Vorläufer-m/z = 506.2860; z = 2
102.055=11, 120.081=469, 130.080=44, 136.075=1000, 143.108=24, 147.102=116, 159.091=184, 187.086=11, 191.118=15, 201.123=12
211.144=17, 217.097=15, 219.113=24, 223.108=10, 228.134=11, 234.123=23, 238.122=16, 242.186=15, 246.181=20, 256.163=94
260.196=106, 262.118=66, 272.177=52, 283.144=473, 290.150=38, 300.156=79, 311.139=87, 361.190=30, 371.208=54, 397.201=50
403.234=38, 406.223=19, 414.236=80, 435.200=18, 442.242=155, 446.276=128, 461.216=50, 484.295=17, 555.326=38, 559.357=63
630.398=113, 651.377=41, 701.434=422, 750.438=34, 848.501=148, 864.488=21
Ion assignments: Imm-F (120.081); Imm-Y (136.075); Imm-W (159.091); int. FA-CO (191.118); int. FA (219.113); y2-H2O (242.186); int. AAL (256.163); y2 (260.196); a2 (283.144); int. FAA (290.150); b2 (311.139); int. ALW (371.208); int. FAAL (403.234); b4-H2O (435.200); int. AALW (442.242); y3 (446.276); int. ALWI (484.295); y4 (559.357); y5 (630.398); y6 (701.434); y7 (848.501)
Assignment: YFAALWIK
Chance of being right: 99%
PTMs: none
Calculated mass: 1010.5589 Da
Matched intensity: 80%
Bonds covered: 6 of 7
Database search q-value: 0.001
Measured neutral mass: 1010.557 Da

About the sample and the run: Protein cleavage by trypsin.